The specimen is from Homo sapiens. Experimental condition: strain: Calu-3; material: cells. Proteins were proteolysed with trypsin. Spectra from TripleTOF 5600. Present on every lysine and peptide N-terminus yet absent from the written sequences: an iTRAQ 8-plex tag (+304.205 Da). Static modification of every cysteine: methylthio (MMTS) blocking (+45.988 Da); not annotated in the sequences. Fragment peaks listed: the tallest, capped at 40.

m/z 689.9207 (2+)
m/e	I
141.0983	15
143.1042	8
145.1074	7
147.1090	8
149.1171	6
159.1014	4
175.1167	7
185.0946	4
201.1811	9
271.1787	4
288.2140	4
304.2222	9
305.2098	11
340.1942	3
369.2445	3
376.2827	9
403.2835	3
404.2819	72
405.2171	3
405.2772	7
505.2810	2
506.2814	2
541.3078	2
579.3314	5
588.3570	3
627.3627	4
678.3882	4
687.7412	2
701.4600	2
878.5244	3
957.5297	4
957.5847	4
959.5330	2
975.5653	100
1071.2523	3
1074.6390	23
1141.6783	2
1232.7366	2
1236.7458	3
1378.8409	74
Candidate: VPSLVGSFIR
Posterior probability: 99%
Elemental formula: C57[13C]7H107N16[15N]O16; Calculated mass: 1377.8287 Da; Mass error: -1.3 ppm; Explained intensity: 67%; Bond coverage: 6 of 9; Observed mass: 1377.827 Da; Stretches of unproven order: G6-I9
Fragment matches:
175.1167: y1
185.0946: int. PS
271.1787: y2-NH3
376.2827: a1
404.2819: b1
405.2171: int. GSFI
505.2810: y4-NH3
579.3314: y5
588.3570: b3
678.3882: y6
701.4600: b4
878.5244: y8
975.5653: y9
1378.8409: precursor